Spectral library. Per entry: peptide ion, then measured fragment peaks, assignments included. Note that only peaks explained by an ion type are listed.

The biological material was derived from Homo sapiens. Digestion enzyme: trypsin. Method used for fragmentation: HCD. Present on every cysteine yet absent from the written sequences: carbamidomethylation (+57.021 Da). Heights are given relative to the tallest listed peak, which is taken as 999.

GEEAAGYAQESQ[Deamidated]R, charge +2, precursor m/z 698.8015
159.076	239	a2
175.119	388	y1
187.071	445	b2
201.087	80	int. EA
316.114	239	b3
387.151	105	b4
391.193	94	y3
648.294	146	y5
719.330	426	y6
882.393	256	y7
939.415	999	y8
1010.452	520	y9
1081.489	239	y10
Est. probability: 0.95

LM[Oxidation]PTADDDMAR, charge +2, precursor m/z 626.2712
171.113	70	int. PT-CO
175.119	182	y1
197.128	98	b2-CH4SO
199.107	61	int. PT
261.126	275	b2
377.197	142	y3
492.225	102	y4
496.211	246	y9(2+)
607.249	114	y5
722.281	108	y6
793.311	123	y7
894.360	111	y8
973.409	75	y9-H2O
974.394	45	y9-NH3
991.415	999	y9
Est. probability: 0.99